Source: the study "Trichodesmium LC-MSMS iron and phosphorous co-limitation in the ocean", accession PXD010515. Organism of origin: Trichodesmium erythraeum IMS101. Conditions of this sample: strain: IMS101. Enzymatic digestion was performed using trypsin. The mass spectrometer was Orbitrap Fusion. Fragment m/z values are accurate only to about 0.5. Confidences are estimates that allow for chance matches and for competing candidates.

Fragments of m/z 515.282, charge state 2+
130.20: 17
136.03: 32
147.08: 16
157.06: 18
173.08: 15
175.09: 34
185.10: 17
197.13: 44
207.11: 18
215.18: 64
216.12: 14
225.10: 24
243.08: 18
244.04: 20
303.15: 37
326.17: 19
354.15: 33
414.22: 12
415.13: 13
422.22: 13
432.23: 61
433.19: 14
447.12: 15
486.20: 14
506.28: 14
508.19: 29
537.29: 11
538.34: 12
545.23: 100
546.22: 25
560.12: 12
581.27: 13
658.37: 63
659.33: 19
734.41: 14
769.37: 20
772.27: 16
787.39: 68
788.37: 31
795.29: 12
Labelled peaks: y(1) +R (175.09); y(2) +Q (303.15); y(3) +E (432.23); y(4) +L (545.23); y(5) +L (658.37); y(6) +E (787.39); b(2) +EL (243.08); y(1)-H2O (157.06); y(3)-H2O (414.22); y(3)-NH3 (415.13); y(6)-H2O (769.37); b(2)-H2O (225.10); b(3)-H2O (354.15); a(2) (215.18); prec-H2O++ (506.28); y(3) isotope (433.19); y(4) isotope (546.22); y(5) isotope (659.33); y(6) isotope (788.37)
Best candidate: ELELLEQR (0.99)
Mods: none; Molecular formula: C44H76N12O16; Calculated mass: 1028.5502 Da; Source protein: DUF4351 domain-containing protein (Tery_0766, Q117Y1); Position in protein: 214-221; Protein's organism: Trichodesmium erythraeum; Neutral mass: 1028.549 Da